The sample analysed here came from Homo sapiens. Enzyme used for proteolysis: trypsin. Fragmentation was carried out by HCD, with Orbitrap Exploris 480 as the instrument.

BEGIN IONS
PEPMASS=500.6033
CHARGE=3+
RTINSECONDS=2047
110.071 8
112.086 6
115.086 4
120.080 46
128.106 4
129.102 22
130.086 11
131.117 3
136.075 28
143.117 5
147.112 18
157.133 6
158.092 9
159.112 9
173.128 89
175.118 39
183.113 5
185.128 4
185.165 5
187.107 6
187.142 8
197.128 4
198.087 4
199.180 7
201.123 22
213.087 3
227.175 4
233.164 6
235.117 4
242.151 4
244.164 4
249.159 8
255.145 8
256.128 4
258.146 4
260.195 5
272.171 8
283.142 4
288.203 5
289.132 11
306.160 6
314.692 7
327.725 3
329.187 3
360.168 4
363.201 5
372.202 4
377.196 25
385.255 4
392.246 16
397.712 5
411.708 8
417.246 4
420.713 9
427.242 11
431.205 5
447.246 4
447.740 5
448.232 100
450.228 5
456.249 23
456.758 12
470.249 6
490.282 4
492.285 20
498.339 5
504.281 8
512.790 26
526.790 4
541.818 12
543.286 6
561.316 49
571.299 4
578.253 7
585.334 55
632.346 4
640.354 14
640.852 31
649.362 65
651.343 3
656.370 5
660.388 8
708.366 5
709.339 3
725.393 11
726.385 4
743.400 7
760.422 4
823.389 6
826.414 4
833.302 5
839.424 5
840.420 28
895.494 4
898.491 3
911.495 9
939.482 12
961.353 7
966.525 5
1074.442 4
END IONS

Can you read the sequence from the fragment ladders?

Precursor (3+) at m/z 500.6033: neutral mass 1498.788 Da.

y ions in order from the C-terminus, measured from water plus a proton (19.018):
y1 175.118: +156.100 = R
y2 306.160: +131.042 = M
y3 377.196: +71.036 = A
y4 448.232: +71.036 = A
y5 561.316: +113.084 = L/I
y6 660.388: +99.072 = V
From the final y ion to the full peptide (MH+): 839.41 = a gap (residues unknown)

b fragments, read from the N-terminus, starting with one proton (1.007):
b 543.286: +542.279 = a gap (residues unknown)
b 656.370: +113.084 = L/I
b 743.400: +87.030 = S
b 840.420: +97.020 = N(-17.03)
b 939.482: +99.062 = V

That gives (542.279 Da)LSN(-17.03)VLAAMR; these steps do not settle the rest. Read L as L or I.

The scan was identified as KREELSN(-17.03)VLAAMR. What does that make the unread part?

542.279 Da is KREE, whose residues add up to 542.281.
Total: 1498.793 Da calculated, 1498.788 Da from the precursor.

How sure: fairly high, 90%
Assignments:
112.086 → immonium R-NH3
158.092 → y1-NH3
175.118 → y1
289.132 → y2-NH3
306.160 → y2
360.168 → y3-NH3
363.201 → b6-H2O²⁺
372.202 → b6²⁺
377.196 → y3
411.708 → b7-H2O²⁺
420.713 → b7²⁺
431.205 → y4-NH3
448.232 → y4
470.249 → b8²⁺
526.790 → b9²⁺
543.286 → b4
561.316 → y5
656.370 → b5
660.388 → y6
725.393 → b6-H2O
726.385 → b6-NH3
743.400 → b6
823.389 → b7-NH3
826.414 → y8-H2O
840.420 → b7
911.495 → a8
939.482 → b8